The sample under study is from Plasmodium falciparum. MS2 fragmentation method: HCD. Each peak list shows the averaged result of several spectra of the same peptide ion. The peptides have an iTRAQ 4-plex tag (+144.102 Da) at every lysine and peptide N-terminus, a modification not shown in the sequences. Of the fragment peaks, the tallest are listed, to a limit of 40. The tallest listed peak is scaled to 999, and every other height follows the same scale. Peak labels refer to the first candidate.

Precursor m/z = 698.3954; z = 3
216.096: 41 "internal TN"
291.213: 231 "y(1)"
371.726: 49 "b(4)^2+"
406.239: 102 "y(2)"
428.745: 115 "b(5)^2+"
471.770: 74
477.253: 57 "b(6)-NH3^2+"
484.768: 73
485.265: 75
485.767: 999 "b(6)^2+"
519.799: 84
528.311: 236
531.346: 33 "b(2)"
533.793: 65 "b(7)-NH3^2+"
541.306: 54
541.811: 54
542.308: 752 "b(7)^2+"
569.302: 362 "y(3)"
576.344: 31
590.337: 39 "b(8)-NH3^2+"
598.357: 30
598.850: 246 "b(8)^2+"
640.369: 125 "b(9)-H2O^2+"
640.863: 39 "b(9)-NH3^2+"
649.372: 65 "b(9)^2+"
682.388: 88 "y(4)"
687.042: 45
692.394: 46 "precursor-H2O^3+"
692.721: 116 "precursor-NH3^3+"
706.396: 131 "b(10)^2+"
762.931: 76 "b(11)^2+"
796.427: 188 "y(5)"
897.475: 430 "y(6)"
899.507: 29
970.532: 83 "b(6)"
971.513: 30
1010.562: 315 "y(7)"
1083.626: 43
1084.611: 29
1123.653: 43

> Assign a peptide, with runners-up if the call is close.
1. KNPNNNIITNIYDK: 99%

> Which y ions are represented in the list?
y1, y2, y3, y4, y5, y6 and y7.